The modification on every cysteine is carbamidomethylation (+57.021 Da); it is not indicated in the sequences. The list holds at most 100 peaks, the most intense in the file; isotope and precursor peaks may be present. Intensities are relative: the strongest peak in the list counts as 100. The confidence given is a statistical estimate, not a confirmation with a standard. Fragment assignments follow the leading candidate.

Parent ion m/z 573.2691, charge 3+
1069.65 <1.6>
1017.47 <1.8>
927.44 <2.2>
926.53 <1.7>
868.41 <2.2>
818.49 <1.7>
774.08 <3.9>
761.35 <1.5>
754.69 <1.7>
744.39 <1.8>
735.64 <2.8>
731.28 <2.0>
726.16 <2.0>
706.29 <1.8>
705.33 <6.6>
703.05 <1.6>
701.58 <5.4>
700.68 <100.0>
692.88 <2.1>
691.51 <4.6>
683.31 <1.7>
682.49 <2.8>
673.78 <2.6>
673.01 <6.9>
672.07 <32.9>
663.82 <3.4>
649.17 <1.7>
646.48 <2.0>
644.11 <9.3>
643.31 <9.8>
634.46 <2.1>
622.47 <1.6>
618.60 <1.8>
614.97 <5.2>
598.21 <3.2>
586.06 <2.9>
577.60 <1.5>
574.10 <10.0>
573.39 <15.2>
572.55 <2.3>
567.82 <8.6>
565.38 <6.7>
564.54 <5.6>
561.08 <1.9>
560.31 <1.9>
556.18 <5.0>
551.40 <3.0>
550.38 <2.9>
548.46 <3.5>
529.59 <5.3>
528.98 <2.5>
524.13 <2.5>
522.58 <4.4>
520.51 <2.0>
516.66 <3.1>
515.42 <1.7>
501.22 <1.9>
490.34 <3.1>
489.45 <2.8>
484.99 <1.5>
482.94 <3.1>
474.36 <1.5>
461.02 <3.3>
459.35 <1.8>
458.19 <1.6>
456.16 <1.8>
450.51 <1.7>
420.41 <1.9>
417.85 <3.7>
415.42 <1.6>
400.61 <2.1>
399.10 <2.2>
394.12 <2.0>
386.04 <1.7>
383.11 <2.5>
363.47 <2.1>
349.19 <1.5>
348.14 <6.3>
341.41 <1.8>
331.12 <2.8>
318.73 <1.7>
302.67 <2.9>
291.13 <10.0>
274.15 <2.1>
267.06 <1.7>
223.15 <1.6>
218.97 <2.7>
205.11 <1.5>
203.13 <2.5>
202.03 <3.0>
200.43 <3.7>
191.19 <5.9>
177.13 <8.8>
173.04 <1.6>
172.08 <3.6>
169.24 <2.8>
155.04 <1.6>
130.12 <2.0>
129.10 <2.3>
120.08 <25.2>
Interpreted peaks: 550.38 (y6), 868.41 (y10), 614.97 (y13++), 643.31 (y14++), 672.07 (y15++), 700.68 (y16++), 774.08 (y17++), 172.08 (b3), 490.34 (b7), 482.94 (b12++), 291.13 (a4), 120.08 (imm F)
Putative peptide: GGGFGGGGFRGGGFGGGGFR (confidence 99%)
Chemical formula: C76H104N26O21
Calculated mass: 1716.7869 Da
Matched intensity: 43%
Cleavages seen: 8 of 19
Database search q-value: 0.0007
Observed mass: 1716.785 Da
Stretches of unproven order: G8-R10, G13-F14, G15-R20

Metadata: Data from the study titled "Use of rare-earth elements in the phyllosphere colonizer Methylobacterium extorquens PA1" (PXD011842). The sample was prepared from Methylorubrum extorquens PA1. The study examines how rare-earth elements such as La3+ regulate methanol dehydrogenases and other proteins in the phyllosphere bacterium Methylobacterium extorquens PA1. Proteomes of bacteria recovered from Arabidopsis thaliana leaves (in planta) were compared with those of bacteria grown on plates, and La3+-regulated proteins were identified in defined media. Conditions of this sample: strain: PA1; material: bacterial cells; setting: in planta (Arabidopsis thaliana phyllosphere). Proteins were cut into peptides with trypsin. The spectra come from Orbitrap Fusion, and fragmentation was by HCD. Fragment masses are of low resolution, good to about 0.5 m/z.